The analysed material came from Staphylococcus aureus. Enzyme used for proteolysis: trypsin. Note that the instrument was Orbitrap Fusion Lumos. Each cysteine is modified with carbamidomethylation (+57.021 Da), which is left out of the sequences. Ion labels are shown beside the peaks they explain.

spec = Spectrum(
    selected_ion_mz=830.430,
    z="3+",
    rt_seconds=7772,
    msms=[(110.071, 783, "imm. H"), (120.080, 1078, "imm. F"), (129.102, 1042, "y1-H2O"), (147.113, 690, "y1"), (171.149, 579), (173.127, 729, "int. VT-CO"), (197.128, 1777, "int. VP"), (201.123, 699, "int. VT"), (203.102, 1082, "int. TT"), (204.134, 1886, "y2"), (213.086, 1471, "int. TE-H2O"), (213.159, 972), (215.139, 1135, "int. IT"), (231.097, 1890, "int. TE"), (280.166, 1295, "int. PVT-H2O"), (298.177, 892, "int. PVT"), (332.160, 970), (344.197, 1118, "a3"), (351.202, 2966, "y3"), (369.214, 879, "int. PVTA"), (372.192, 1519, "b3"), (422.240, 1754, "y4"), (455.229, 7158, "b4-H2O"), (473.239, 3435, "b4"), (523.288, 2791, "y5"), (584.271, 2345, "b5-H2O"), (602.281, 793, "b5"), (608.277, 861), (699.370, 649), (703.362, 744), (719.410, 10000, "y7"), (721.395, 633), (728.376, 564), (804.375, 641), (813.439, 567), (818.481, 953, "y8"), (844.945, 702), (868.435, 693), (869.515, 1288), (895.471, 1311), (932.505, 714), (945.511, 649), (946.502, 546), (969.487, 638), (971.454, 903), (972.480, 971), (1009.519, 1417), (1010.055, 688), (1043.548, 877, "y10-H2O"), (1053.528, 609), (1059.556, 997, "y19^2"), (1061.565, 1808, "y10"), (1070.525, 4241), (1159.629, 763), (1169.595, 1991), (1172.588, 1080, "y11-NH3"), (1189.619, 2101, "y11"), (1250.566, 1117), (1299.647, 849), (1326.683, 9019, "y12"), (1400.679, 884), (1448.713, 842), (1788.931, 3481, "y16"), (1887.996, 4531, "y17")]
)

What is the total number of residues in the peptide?
Residues: 22.

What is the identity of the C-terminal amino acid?
It is lysine (K).

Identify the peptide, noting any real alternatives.
* [Gln->pyro-Glu]-QFITEVTTFLHQENVPVTAFGK, probability 0.99

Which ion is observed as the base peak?
m/z: 719.410 | Ion: y7 | Description: the last 7 residues (PVTAFGK), charge 1+